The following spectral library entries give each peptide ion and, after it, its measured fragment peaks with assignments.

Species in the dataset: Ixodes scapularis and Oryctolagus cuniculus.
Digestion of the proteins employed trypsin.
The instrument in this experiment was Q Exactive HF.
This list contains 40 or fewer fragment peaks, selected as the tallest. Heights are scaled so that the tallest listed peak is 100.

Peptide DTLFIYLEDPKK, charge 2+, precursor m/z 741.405
104.07 12
110.07 17
120.08 39 immonium F
122.08 100
129.10 36 y1-18
130.09 8 y1-17
136.08 34 immonium Y
147.11 11 y1
159.09 11
167.06 12
169.10 10
175.12 12
189.09 8 a2
199.07 13 b2-18
199.18 7
201.12 7
213.16 6
215.14 8 internal TL
217.08 13 b2
226.16 16 internal PK
233.17 18 internal LF-28
239.10 8
261.16 9 internal LF
299.06 57
308.09 11
312.16 43 b3-18
330.17 21 b3
344.98 7
359.03 26
372.26 32 y3
387.19 7
415.04 9
477.23 14 b4
658.42 10
660.43 12
708.85 8
729.42 13 y6
892.48 33 y7
1005.57 20 y8
1152.64 10 y9
Confidence: 99%

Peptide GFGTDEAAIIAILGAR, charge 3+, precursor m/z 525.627
120.08 6 immonium F
122.08 100
132.06 6
133.09 8
143.12 3
157.13 3 internal AI-28
158.09 2 y1-17
175.12 6 y1
177.10 6 a2
185.13 2 internal AI
205.10 3 b2
219.08 6
246.16 1 y2
268.14 1
286.15 1 y3-17
303.18 18 y3
416.26 17 y4
479.24 1
496.84 3
529.35 13 y5
578.38 3
600.39 22 y6
691.46 3
713.47 8 y7
731.30 4 b8-18
749.32 1 b8
750.32 2
844.39 6 b9-18
862.41 5 b9
Confidence: 99%